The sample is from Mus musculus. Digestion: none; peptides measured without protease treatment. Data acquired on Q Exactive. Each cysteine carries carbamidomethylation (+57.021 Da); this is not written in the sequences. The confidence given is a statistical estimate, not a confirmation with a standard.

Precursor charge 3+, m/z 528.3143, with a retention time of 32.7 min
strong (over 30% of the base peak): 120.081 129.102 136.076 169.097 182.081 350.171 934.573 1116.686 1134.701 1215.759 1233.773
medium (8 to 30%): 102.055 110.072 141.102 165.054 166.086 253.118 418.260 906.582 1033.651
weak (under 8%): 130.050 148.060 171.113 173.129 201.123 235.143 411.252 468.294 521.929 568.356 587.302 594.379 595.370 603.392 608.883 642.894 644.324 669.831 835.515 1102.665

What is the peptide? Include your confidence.
LGKKVTHAVVTVPAY, very high, 99%

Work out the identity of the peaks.
182.081 [y1], 253.118 [y2], 350.171 [y3], 171.113 [b2], 835.515 [b8], 418.260 [b8++], 1033.651 [b10], 1134.701 [b11], 1233.773 [b12], 141.102 [b3-H2O++], 1116.686 [b11-H2O], 1215.759 [b12-H2O], 169.097 [int(PA)], 173.129 [int(VT-CO)], 201.123 [int(VT)], 110.072 [Imm-H], 136.076 [Imm-Y]

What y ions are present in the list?
y1, y2 and y3.